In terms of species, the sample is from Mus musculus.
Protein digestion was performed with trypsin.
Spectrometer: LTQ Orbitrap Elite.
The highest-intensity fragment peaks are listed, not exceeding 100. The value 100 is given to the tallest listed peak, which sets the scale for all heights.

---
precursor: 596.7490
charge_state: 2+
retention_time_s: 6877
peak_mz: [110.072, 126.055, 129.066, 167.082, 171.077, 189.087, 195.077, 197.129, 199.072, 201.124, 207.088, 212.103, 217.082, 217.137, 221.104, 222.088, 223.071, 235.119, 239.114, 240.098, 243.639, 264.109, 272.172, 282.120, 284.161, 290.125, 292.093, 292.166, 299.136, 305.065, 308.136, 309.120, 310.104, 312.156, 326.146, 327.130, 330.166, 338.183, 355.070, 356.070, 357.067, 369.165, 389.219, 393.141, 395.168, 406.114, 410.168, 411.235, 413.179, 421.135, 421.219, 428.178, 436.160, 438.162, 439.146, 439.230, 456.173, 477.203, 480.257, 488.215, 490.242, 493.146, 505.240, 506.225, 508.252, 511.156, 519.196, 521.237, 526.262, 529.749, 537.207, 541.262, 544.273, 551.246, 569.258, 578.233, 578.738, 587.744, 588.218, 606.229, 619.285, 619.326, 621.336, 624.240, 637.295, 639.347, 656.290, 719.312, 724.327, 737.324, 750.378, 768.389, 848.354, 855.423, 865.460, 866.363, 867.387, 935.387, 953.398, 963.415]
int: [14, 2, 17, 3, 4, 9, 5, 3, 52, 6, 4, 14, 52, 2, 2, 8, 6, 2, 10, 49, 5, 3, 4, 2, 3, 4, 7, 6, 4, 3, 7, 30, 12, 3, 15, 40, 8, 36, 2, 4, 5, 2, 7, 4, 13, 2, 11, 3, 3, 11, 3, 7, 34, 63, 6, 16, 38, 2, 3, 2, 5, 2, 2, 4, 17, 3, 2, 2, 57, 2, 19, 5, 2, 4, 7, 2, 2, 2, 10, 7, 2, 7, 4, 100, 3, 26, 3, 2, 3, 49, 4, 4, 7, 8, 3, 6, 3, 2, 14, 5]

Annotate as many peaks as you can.
436.16 is y3, 537.21 is y4, 624.24 is y5, 737.32 is y6, 369.17 is y6²⁺, 866.36 is y7, 953.40 is y8, 477.20 is y8²⁺, 240.10 is b2, 327.13 is b3, 456.17 is b4, 569.26 is b5, 656.29 is b6, 201.12 is y2-H3PO4, 338.18 is y3-H3PO4, 439.23 is y4-H3PO4, 519.20 is y4-H2O, 526.26 is y5-H3PO4, 606.23 is y5-H2O, 639.35 is y6-H3PO4, 719.31 is y6-H2O, 768.39 is y7-H3PO4, 848.35 is y7-H2O, 855.42 is y8-H3PO4, 935.39 is y8-H2O, 222.09 is b2-H2O, 223.07 is b2-NH3, 309.12 is b3-H2O, 310.10 is b3-NH3, 438.16 is b4-H2O, 439.15 is b4-NH3, 551.25 is b5-H2O, 963.42 is b9-H3PO4, 212.10 is a2, 299.14 is a3, 428.18 is a4, 541.26 is a5, 587.74 is prec-H2O²⁺, 171.08 is ST-H2O internal, 189.09 is ST internal, 199.07 is SE-H2O internal, 217.08 is SE internal, 221.10 is TH-H2O internal, 239.11 is TH internal, 305.07 is HS[Phospho] internal, 308.14 is STH-H2O internal, 312.16 is SEI-H2O internal, 326.15 is STH internal, 330.17 is SEI internal, 406.11 is THS[Phospho] internal, 493.15 is STHS[Phospho] internal, 110.07 is imm(H)

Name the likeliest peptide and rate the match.
[Gln->pyro-Glu]-QQSEISTHS[Phospho]I
Estimated probability: 0.99

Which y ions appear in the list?
y3, y4, y5, y6, y7 and y8.

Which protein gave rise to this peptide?
Ras GTPase-activating protein 3 (Rasa3, Q60790), residues 825 to 834.

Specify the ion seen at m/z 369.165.
The peak at m/z 369.165 comes from y6²⁺, that is, the last 6 residues (ISTHSI), charge 2+.

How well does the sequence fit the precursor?
Taking 596.7477 as the calculated m/z, the error equals +2.1 ppm.